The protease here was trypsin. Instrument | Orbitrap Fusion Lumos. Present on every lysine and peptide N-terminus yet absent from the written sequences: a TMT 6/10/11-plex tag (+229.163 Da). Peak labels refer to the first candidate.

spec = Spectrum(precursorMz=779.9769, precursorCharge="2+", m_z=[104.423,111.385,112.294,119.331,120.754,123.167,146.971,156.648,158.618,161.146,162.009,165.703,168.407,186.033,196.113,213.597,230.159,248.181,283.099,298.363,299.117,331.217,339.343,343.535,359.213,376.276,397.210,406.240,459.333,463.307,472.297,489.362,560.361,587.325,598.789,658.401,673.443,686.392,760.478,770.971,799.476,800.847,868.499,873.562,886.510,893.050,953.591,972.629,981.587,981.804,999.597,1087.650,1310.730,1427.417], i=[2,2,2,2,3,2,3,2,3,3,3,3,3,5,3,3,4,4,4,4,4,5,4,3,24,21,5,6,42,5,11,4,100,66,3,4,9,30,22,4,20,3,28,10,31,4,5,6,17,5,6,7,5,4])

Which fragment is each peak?
376.276 = y1, 463.307 = y2, 560.361 = y3, 673.443 = y4, 760.478 = y5, 873.562 = y6, 972.629 = y7, 1087.650 = y8, 359.213 = b1, 472.297 = b2, 587.325 = b3, 686.392 = b4, 799.476 = b5, 886.510 = b6, 999.597 = b7, 868.499 = b6-H2O, 981.587 = b7-H2O, 331.217 = a1, 658.401 = a4, 770.971 = p-H2O 2+

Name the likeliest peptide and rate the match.
- EIDVISIPSK | confident

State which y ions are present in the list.
y1, y2, y3, y4, y5, y6, y7 and y8.

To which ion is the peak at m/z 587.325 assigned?
For m/z 587.325, the assignment is b3: the first 3 residues (EID), charge 1+.

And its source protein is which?
Kinesin-like protein (KIF2C, A0A8C0NI34), residues 277 to 286.

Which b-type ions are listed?
b1, b2, b3, b4, b5, b6 and b7.